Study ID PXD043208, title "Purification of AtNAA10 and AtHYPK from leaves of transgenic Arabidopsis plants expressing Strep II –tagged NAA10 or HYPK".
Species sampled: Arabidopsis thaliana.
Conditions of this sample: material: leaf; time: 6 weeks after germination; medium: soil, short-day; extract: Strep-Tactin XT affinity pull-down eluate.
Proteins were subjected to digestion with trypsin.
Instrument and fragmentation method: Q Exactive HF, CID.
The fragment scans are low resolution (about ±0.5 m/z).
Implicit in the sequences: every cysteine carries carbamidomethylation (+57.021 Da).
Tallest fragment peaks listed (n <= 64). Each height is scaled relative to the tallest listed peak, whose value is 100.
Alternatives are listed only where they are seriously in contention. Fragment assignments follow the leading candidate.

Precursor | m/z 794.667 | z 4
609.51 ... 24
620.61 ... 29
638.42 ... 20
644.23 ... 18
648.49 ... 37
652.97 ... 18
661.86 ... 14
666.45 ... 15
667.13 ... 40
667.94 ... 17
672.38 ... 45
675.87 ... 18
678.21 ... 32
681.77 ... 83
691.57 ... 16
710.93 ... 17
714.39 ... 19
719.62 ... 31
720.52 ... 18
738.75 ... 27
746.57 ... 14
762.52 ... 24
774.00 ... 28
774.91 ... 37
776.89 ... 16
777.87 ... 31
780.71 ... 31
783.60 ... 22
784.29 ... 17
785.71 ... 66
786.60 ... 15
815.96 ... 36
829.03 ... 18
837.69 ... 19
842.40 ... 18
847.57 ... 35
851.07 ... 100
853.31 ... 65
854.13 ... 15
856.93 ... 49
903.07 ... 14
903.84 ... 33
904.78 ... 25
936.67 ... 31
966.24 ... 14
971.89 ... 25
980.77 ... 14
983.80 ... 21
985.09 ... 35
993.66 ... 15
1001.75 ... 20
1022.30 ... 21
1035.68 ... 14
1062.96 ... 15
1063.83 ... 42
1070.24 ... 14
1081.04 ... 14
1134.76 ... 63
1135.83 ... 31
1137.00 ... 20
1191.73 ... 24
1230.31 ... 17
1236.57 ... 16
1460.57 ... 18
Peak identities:
- y5, 609.51
- y7, 837.69
- y10, 1134.76
- b5, 620.61
- b6, 719.62
- b8, 903.84
- b9, 1063.83
- b10, 1191.73
- b18+++, 681.77
- b19++, 1070.24
- b21+++, 780.71
- b23+++, 856.93
- y8 or y17++, 936.67
- b6 13C, 720.52
- b8 13C, 904.78
- y10 13C, 1135.83
Proposed peptide: RGQYDVALCKIDEAIAHTPTVIDLYSVK
Confidence: strong
Bond coverage: 9 of 27
Neutral mass: 3174.639 Da
Order taken from the database: R1-D5, A7-L8, I11-T18, T20-V21, I22-D23, L24-K28